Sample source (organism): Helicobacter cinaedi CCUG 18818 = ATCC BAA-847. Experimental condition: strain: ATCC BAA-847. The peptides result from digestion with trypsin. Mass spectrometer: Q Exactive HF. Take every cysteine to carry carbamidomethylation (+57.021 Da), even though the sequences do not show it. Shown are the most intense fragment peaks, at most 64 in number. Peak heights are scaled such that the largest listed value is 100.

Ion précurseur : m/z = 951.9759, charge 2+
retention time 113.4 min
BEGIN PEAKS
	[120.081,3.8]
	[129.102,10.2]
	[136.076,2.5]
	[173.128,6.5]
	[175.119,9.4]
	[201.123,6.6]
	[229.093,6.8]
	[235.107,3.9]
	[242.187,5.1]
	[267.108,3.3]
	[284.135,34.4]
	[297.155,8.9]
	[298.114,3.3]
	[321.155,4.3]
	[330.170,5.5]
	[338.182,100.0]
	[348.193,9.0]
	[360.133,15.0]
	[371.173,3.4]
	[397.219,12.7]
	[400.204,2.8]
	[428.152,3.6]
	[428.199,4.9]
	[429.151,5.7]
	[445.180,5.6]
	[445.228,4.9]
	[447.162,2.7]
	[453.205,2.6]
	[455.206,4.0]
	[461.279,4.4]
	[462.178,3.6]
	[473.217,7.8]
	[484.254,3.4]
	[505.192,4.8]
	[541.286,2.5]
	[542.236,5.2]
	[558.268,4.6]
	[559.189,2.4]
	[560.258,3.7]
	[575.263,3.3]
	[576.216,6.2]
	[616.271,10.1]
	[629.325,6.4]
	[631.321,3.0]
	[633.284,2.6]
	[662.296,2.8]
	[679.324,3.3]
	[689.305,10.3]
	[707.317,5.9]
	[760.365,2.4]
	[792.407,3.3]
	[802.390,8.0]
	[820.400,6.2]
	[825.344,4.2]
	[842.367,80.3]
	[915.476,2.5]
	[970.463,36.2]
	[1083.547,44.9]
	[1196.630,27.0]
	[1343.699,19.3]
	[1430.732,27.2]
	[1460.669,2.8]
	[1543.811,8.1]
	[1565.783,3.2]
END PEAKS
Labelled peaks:
* 338.182 = y2
* 842.367 = y6
* 1083.547 = y8
* 970.463 = y7
* 1430.732 = y11
* 1196.630 = y9
* 1343.699 = y10
* 360.133 = b5
* 689.305 = b8-H2O
* 616.271 = y4
* 175.119 = y1
* 348.193 = int. LSF
* 1543.811 = y12
* 802.390 = b9-H2O
* 473.217 = b6
* 229.093 = b4
* 201.123 = int. LS
* 173.128 = int. LS-CO
* 820.400 = b9
* 707.317 = b8
* 542.236 = b7-H2O
* 242.187 = int. LK
* 505.192 = int. PEYD
* 461.279 = int. LSFI
* 321.155 = y2-NH3
* 825.344 = y6-NH3
* 455.206 = b6-H2O
* 235.107 = int. SF
* 120.081 = F immonium
* 679.324 = a8
* 792.407 = a9
* 453.205 = y3
* 136.076 = Y immonium
* 915.476 = b10-H2O
Putative peptide: GGGGMLSFILKPEYDYR - 99%
Formula: C87H131N21O25S
Monoisotopic mass: 1901.9346 Da
Intensity explained: 75%
Backbone bonds with an ion: 12 of 16
Protein: Cystathionine beta-lyase (metC, A0AAI8MLY3)
Position in protein: 294-310
Taxon: Helicobacter cinaedi